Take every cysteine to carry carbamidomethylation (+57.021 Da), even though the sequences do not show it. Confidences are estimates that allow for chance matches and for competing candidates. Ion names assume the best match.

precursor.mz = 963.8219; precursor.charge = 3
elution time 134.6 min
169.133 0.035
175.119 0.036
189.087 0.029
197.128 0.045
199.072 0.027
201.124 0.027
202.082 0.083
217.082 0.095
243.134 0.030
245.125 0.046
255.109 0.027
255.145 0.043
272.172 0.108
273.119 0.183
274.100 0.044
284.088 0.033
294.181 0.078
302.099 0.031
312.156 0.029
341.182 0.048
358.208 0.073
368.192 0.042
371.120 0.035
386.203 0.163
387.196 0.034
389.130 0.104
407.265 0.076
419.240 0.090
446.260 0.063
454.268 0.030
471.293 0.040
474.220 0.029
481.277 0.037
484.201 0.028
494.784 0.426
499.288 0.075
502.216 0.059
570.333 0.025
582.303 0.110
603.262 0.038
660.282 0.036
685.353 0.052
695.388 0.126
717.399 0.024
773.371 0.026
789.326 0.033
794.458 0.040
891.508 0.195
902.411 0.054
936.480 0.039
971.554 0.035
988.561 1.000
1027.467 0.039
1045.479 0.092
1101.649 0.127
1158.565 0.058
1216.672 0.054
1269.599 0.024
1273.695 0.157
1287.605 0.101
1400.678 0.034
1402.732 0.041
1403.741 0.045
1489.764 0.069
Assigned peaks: y1 +R (175.119), y2 +P (272.172), y3 +F (419.240), y4 +Y (582.303), y5 +I (695.388), y6 +V (794.458), y7 +P (891.508), y7^2+ (446.260), y8 +P (988.561), y8^2+ (494.784), y9 +L (1101.649), y10 +D (1216.672), y11 +G (1273.695), y12 +E (1402.732), y13 +S (1489.764), b3 +SGG (202.082), b4 +A (273.119), b5 +I (386.203), b6 +L (499.288), b8 +GE (685.353), b12 (1045.479), b13 +L (1158.565), b14 +E (1287.605), b15 +L (1400.678), y2-NH3 (255.145), b4-H2O (255.109), b5-H2O (368.192), b6-H2O (481.277), b12-H2O (1027.467), b14-H2O (1269.599), a4 (245.125), a5 (358.208), a6 (471.293), int(PV-CO) (169.133), int(ES-CO) (189.087), int(PV) (197.128), int(ES-H2O) (199.072), int(LS) (201.124), int(ES) (217.082), int(LE) (243.134), int(EGD-H2O) (284.088), int(PPV) (294.181), int(EGD) (302.099), int(SEGD) (389.130), int(LPPV) (407.265), int(PPVIYF) (717.399), y12 iso1 (1403.741)
Top candidate: SGGAILGESSDALELSEGDLPPVIYFPR [99%]
Theoretical neutral mass: 2888.4444 Da
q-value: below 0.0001
From protein: DUF427 domain-containing protein (SPO2858, Q5LPJ0)
Taxon: Ruegeria pomeroyi

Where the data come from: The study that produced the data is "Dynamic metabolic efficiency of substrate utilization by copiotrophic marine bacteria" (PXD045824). The study's record names Alteromonas macleodii and Ruegeria pomeroyi DSS-3. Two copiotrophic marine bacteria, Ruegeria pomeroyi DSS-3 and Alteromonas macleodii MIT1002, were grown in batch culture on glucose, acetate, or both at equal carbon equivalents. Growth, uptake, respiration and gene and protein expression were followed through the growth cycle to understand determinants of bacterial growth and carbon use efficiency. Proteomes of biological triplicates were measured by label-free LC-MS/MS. Sample conditions: strain: DSS-3; material: cells; medium: acetate. The proteins were cleaved with trypsin. Source instrument: Orbitrap Fusion.